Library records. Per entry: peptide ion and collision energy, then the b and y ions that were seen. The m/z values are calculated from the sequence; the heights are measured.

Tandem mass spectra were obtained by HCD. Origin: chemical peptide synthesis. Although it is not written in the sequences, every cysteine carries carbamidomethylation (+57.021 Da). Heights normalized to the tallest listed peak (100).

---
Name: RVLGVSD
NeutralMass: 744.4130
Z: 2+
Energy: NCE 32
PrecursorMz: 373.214
mzs: [134.045, 221.077, 256.177, 306.695, 369.261, 426.282, 525.351, 612.383]
intensities: [61, 65, 6, 2, 9, 100, 58, 14]
label: ["y1", "y2", "b2", "b6 2+", "b3", "b4", "b5", "b6"]

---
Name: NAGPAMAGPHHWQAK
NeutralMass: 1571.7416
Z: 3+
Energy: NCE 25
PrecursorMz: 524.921
mzs: [147.113, 186.087, 243.109, 480.744, 516.262, 532.288, 581.782, 617.301, 665.827, 669.347, 694.338, 729.857, 903.458, 960.480, 1031.517]
intensities: [2, 25, 5, 4, 11, 1, 6, 6, 42, 3, 100, 11, 2, 2, 2]
label: ["y1", "b2", "b3", "y8 2+", "y9 2+", "y4", "y10 2+", "y11 2+", "y12 2+", "y5", "y13 2+", "y14 2+", "y7", "y8", "y9"]

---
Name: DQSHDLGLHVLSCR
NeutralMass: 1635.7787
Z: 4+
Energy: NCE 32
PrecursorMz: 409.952
mzs: [175.119, 211.594, 244.093, 292.109, 335.150, 386.200, 422.182, 442.742, 465.238, 471.253, 527.795, 535.266, 583.211, 585.308, 634.334, 653.838, 753.316, 761.383, 771.393, 866.400, 941.499]
intensities: [9, 1, 5, 1, 13, 36, 52, 4, 14, 26, 13, 100, 2, 16, 63, 3, 4, 2, 10, 3, 2]
label: ["y1", "y3 2+", "b2", "b5 2+", "y2", "y6 2+", "y3", "y7 2+", "y12 3+", "y8 2+", "y9 2+", "y4", "b5", "y10 2+", "y5", "y11 2+", "b7", "y13 2+", "y6", "b8", "y8"]

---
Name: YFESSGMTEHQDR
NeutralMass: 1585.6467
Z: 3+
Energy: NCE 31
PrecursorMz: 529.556
mzs: [175.119, 278.135, 290.146, 311.139, 342.657, 393.180, 418.204, 440.182, 458.701, 487.211, 527.214, 530.727, 555.263, 574.243, 638.765, 684.306, 712.299, 785.354, 916.394, 973.416, 1060.448, 1147.480, 1276.522]
intensities: [28, 8, 13, 37, 2, 15, 32, 5, 16, 44, 1, 64, 65, 100, 92, 42, 43, 77, 16, 32, 21, 24, 2]
label: ["y1", "y4 2+", "y2", "b2", "y5 2+", "y6 2+", "y3", "b3", "y7 2+", "y8 2+", "b4", "y9 2+", "y4", "y10 2+", "y11 2+", "y5", "y12 2+", "y6", "y7", "y8", "y9", "y10", "y11"]